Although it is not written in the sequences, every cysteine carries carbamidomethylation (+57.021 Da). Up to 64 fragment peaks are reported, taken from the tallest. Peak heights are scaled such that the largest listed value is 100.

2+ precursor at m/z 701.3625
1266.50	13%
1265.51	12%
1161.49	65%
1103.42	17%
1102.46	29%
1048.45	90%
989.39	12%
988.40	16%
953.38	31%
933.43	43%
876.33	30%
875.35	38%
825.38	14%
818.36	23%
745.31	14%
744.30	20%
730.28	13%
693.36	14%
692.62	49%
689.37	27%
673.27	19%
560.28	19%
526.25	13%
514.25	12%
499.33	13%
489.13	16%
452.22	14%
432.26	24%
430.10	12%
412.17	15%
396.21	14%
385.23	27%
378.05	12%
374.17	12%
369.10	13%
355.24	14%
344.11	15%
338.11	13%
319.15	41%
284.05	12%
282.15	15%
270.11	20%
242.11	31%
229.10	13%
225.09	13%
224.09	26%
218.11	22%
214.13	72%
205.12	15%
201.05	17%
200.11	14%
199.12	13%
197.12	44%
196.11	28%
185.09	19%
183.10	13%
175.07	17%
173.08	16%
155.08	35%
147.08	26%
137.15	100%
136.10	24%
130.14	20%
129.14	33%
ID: K(+8.01)YNIMAFNAADK(+8.01)
Assignment confidence: 0.99
Formula: C50[13C]12H96N12[15N]4O18S | Theoretical neutral mass: 1400.7093 Da | Intensity explained: 30% | Bonds covered: 10 of 11
Fragment matches:
137.15 → y1-H2O+
692.62 → precursor-H2O++
875.35 → y8+
155.08 → y1+
1102.46 → y10+
136.10 → immonium Y
744.30 → y7+
270.11 → y2+
673.27 → y6+
1103.42 → y10+ isotope
988.40 → y9+
412.17 → y4+
282.15 → b2-H2O+
396.21 → b3-H2O+
499.33 → a4+
526.25 → y5+
989.39 → y9+ isotope
1265.51 → y11+

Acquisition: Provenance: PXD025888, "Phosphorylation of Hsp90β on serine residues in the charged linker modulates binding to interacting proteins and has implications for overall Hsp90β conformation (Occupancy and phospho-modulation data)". Organism(s): Homo sapiens. Instrument for these spectra: Orbitrap Fusion. Expect fragment mass errors of up to 0.5 m/z.